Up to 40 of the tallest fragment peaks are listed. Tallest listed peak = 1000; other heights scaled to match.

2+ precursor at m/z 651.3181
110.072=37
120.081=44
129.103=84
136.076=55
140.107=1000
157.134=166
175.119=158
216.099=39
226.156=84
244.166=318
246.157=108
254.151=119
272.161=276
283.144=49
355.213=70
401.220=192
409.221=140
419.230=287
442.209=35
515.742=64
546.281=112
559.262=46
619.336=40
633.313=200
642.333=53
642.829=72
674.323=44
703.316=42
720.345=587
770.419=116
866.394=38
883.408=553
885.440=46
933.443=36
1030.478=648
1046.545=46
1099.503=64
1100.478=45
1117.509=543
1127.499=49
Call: K(prop)SFYSSHYAR (prob. 65%); or (prop)-KSFYSSHYAR (prob. 25%)
These differ only in where the modification sits.
Source protein: Periphilin-1 (PPHLN1, Q8NEY8); Position in protein: 109-118; Protein's organism: Homo sapiens; Observed mass: 1300.622 Da
Fragment assignments, assuming the first: imm(H) = 110.072, imm(F) = 120.081, imm(Y) = 136.076, a1 = 157.134, y1 = 175.119, a2 = 244.166, y2 = 246.157, b2-H2O = 254.151, b2 = 272.161, b3-H2O = 401.220, y3 = 409.221, b3 = 419.230, y7^2+ = 442.209, y8^2+ = 515.742, y4 = 546.281, y9^2+ = 559.262, y5 = 633.313, y6-NH3 = 703.316, y6 = 720.345, y7 = 883.408, y8 = 1030.478, y9-H2O = 1099.503, y9-NH3 = 1100.478, y9 = 1117.509

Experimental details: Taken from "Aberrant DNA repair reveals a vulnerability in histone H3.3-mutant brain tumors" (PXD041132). Species of origin: Homo sapiens. Conditions of this sample: strain: U2OS; material: cells (histone gel bands from total extract). Proteins were digested with trypsin. Instrument used: Q Exactive HF. Fragmentation used: HCD.